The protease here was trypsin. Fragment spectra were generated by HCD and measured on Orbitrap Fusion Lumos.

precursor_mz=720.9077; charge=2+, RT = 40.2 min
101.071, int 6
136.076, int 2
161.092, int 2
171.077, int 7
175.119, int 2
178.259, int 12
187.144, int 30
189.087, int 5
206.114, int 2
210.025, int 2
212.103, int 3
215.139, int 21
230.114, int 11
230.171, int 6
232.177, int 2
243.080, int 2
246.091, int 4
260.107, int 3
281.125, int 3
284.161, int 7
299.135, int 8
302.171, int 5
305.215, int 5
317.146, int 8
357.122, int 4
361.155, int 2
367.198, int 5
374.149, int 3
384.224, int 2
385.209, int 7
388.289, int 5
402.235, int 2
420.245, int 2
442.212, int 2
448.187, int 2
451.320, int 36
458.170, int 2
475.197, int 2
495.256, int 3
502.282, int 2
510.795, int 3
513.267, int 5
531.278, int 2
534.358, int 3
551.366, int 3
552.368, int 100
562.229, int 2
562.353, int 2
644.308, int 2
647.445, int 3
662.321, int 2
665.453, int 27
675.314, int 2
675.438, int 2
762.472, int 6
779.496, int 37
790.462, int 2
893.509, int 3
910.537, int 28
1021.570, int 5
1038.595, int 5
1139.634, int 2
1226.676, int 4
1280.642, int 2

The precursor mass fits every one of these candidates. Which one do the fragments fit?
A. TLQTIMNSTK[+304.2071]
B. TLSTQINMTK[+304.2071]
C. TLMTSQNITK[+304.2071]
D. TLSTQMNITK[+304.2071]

D: TLSTQMNITK[+304.2071].

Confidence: 99%
Peak assignments:
451.320,y1 +K[+304.2071]
552.368,y2 +T
665.453,y3 +I
779.496,y4 +N
910.537,y5 +M
1038.595,y6 +Q
1139.634,y7 +T
1226.676,y8 +S
215.139,b2 +TL
302.171,b3 +S
531.278,b5 +TQ
662.321,b6 +M
534.358,y2-H2O
647.445,y3-H2O
762.472,y4-NH3
893.509,y5-NH3
1021.570,y6-NH3
510.795,y6-H2O++
284.161,b3-H2O
385.209,b4-H2O
513.267,b5-H2O
644.308,b6-H2O
187.144,a2
161.092,internal ST-CO
171.077,internal ST-H2O
189.087,internal ST
212.103,internal TQ-H2O
230.114,internal TQ
246.091,internal MN
260.107,internal QM
299.135,internal STQ-H2O
317.146,internal STQ
361.155,internal TQM
374.149,internal QMN
448.187,internal STQM
475.197,internal TQMN
101.071,immonium Q
305.215,tag ion